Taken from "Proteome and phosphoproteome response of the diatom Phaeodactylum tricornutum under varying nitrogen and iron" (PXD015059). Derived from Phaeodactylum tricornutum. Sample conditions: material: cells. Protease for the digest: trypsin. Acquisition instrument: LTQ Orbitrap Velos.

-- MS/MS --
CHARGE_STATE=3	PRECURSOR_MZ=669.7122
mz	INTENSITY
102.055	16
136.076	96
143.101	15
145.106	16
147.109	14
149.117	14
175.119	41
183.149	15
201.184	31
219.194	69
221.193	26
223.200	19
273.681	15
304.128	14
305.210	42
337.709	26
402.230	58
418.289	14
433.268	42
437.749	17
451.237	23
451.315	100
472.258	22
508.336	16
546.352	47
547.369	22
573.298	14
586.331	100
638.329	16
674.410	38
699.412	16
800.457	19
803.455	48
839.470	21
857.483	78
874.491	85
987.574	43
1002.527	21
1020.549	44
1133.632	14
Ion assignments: 175.119 -> y1 +R | 586.331 -> y5 | 699.412 -> y6 +L | 800.457 -> y7 +T | 857.483 -> y8 +G | 1020.549 -> y9 +Y | 1133.632 -> y10 +L | 433.268 -> b2 +[+304.2054]-GA | 546.352 -> b3 +L | 674.410 -> b4 +Q | 803.455 -> b5 +E | 874.491 -> b6 +A | 987.574 -> b7 +L | 472.258 -> y4-NH3 | 839.470 -> y8-H2O | 1002.527 -> y9-H2O | 102.055 -> imm(E) | 136.076 -> imm(Y) | 305.210 -> whole tag
Suggested sequence: [+304.2054]-GALQEALYGTLPSNIR
Confidence: 99%
Molecular formula: C82[13C]7H147N24[15N]O27
Calculated monoisotopic mass: 2006.1103 Da
Error: +2.2 ppm
Cleavages seen: 11 of 15
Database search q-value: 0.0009
Source protein: FAD-binding domain-containing protein (PTTT1_LOCUS28407, A0A8J9SBA2)
Residues: 60-75
Organism: Phaeodactylum tricornutum
Residues the ladder does not order: G1-A2, P12-I15